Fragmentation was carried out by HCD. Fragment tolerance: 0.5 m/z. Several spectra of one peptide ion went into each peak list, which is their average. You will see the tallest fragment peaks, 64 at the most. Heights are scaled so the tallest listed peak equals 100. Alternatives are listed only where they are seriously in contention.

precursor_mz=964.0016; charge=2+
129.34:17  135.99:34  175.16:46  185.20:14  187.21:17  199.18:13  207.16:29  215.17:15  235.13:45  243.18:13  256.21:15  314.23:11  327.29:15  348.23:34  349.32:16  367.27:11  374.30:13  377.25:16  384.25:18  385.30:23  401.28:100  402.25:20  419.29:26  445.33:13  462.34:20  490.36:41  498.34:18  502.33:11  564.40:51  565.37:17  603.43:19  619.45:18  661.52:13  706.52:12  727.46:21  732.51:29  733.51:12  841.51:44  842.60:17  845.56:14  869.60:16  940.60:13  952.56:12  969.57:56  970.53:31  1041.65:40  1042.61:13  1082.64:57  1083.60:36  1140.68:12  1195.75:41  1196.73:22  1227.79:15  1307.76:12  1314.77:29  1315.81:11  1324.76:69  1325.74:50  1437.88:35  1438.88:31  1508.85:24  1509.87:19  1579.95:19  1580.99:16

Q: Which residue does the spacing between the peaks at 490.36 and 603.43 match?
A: Delta = 113.07; match: leucine or isoleucine (L/I) (residue mass 113.08).

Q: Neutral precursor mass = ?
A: (m/z − 1.00728) × 2 = 1925.989 Da.

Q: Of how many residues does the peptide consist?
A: 16 amino acid residues.

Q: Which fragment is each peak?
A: 175.16: y1, 401.28: y3, 564.40: y4, 727.46: y5, 841.51: y6, 969.57: y7, 1082.64: y8, 1195.75: y9, 1324.76: y10, 1437.88: y11, 1508.85: y12, 1579.95: y13, 235.13: b2, 348.23: b3, 419.29: b4, 490.36: b5, 603.43: b6, 732.51: b7, 845.56: b8, 384.25: y3-NH3, 952.56: y7-NH3, 1307.76: y10-NH3, 940.60: b9-H2O, 207.16: a2, 462.34: a5, 135.99: imm Y, 402.25: y3 isotope, 565.37: y4 isotope, 733.51: b7 isotope, 842.60: y6 isotope, 970.53: y7 isotope, 1083.60: y8 isotope, 1196.73: y9 isotope, 1325.74: y10 isotope, 1438.88: y11 isotope, 1580.99: y13 isotope

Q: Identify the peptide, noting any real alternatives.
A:
- AYIAAIEILQNYYPER [very high]